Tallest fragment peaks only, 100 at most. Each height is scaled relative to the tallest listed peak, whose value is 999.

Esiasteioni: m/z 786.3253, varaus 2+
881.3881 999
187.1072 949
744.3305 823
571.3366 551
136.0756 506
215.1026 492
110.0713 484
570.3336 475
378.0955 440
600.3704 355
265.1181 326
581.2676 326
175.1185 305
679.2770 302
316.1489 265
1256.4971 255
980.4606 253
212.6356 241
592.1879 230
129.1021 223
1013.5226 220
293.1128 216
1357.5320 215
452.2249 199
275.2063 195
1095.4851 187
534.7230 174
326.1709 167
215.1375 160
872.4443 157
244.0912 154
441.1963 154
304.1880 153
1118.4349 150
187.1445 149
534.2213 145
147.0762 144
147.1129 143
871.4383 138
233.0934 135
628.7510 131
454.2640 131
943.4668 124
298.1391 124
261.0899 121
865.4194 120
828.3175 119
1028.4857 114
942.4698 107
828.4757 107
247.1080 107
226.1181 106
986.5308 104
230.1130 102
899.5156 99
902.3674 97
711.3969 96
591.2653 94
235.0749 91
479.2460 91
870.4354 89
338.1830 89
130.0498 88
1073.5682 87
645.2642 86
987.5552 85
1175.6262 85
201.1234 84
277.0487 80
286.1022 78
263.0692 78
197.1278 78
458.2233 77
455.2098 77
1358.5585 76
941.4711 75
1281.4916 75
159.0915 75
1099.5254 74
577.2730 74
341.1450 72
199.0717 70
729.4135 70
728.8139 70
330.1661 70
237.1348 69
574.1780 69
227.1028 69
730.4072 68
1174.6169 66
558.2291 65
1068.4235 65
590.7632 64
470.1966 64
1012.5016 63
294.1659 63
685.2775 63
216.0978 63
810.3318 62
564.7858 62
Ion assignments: 110.0713 = H immonium | 136.0756 = Y immonium | 175.1185 = y1 | 187.1072 = a2 | 201.1234 = int. VT | 215.1026 = b2 | 216.0978 = int. EN-CO | 235.0749 = int. TC[Carboxymethyl]-CO | 237.1348 = int. VH | 244.0912 = int. EN | 263.0692 = int. TC[Carboxymethyl] | 265.1181 = int. YE-CO | 277.0487 = int. C[Carboxymethyl]D | 293.1128 = int. YE | 298.1391 = b3-H2O | 316.1489 = b3 | 338.1830 = y2 | 378.0955 = int. TC[Carboxymethyl]D | 441.1963 = y6^2 | 452.2249 = y3 | 574.1780 = b5-H2O | 581.2676 = y4 | 592.1879 = b5 | 628.7510 = y9^2 | 679.2770 = y10^2 | 728.8139 = y11^2 | 744.3305 = y5 | 828.3175 = b7 | 881.3881 = y6 | 980.4606 = y7 | 1095.4851 = y8 | 1256.4971 = y9
Sequence: DVTC[Carboxymethyl]DVHYENYR (confidence 99%)
Chemical formula: C66H94N18O25S; Error: +0.1 ppm; Explained intensity: 52%; Backbone bonds with an ion: 11 of 11; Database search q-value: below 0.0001; Neutral mass: 1570.636 Da; Order not fixed by the main ion series: none
Likely co-fragmented peptide: MEFHHQQELTSSAVEPLDKK, charge 3, m/z 785.39; its peaks: 147.1129 = y1 | 261.0899 = b2 | 275.2063 = y2 | 600.3704 = y5 | 729.4135 = y6 | 810.3318 = b6 | 828.4757 = y7 | 899.5156 = y8

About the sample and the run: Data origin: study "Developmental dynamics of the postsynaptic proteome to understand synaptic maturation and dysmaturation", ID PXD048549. Species in the dataset: Callithrix jacchus and Mus musculus. Protease for the digest: trypsin. Spectra were recorded on Q Exactive HF-X using HCD fragmentation.